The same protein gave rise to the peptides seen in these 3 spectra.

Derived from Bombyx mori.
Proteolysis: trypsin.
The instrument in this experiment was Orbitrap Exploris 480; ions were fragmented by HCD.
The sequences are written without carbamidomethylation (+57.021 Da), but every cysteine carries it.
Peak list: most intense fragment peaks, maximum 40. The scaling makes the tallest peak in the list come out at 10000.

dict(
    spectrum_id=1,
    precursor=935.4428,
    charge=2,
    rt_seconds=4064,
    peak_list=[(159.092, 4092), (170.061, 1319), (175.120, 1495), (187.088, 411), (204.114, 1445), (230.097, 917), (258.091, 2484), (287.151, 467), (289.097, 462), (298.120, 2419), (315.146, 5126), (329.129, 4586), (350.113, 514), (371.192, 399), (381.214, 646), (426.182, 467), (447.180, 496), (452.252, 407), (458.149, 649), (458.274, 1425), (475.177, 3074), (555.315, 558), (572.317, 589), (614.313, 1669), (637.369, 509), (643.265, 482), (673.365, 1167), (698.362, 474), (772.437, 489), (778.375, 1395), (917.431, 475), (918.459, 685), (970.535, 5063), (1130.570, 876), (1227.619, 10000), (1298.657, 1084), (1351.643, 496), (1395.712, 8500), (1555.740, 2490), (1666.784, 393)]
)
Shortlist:
1. WQCPAPCPTVTNPSVR, 99%
Ion assignments:
mz,ion
1227.619,y11
1395.712,y13
315.146,b2
970.535,y9
329.129,int(CPA)
159.092,imm. W
475.177,b3
1555.740,y14
258.091,int(CP)
298.120,b2-NH3
614.313,y11²⁺
175.120,y1
458.274,y4
778.375,y14²⁺
673.365,y6
1298.657,y12
230.097,int(CP-CO)
1130.570,y10
458.149,b3-NH3
572.317,y5
447.180,a3
772.437,y7
643.265,b5
698.362,y13²⁺
426.182,int(CPAP)
287.151,a2
289.097,int(QC)
1666.784,y15-NH3

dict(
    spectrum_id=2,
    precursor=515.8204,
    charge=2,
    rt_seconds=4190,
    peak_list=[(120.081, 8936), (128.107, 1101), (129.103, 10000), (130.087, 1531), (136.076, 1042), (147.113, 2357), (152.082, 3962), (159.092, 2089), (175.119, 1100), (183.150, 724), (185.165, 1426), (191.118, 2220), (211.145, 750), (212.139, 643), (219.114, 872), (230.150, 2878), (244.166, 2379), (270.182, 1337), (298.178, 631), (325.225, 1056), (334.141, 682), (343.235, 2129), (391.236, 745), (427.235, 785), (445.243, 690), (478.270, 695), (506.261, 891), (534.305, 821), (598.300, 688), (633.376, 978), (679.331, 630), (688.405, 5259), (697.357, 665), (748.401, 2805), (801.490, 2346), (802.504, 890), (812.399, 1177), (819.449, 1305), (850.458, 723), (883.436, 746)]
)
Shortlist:
1. TKLPLSFPK, 99%
Ion assignments:
mz,ion
129.103,y1-H2O
120.081,imm. F
688.405,y6
230.150,b2
244.166,y2
147.113,y1
801.490,y7
343.235,b3
130.087,y1-NH3
325.225,b3-H2O
211.145,int(LP)
391.236,y3
183.150,int(LP-CO)
478.270,y4
445.243,int(PLSF)
212.139,b2-H2O
298.178,int(PLS)
Probable second peptide in the scan: FADVM[Oxidation]IYR, charge 2, m/z 515.76; its peaks: y1 175.119, b2 219.114, b3 334.141, y4 598.300, y6 812.399, y7 883.436

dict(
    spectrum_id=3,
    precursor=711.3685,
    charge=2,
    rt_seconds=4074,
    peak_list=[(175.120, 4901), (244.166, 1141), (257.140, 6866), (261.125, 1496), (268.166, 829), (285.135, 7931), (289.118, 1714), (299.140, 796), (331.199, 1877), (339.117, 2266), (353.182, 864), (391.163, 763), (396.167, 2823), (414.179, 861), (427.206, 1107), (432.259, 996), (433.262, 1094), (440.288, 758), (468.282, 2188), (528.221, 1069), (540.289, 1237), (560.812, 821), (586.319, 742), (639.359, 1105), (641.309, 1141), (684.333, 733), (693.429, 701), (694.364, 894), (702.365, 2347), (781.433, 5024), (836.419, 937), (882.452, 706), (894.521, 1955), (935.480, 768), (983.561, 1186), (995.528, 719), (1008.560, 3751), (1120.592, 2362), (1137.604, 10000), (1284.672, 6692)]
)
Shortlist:
1. HFENLAAVLHDR, 99%
Ion assignments:
mz,ion
1137.604,y10
285.135,b2
257.140,a2
1284.672,y11
781.433,y7
175.120,y1
1008.560,y9
396.167,b3-H2O
702.365,prec-H2O²⁺
894.521,y8
540.289,y4
641.309,b5
427.206,y3
639.359,y5
528.221,b4
414.179,b3
391.163,int(FEN)
995.528,b9
882.452,b8

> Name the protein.
Phosphoribosylformylglycinamidine synthase (A0A8R1WNH8).

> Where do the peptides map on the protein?
HFENLAAVLHDR (139-150), TKLPLSFPK (658-666), WQCPAPCPTVTNPSVR (1304-1319).

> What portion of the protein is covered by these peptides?
Covered residues: 37/1340 (3%).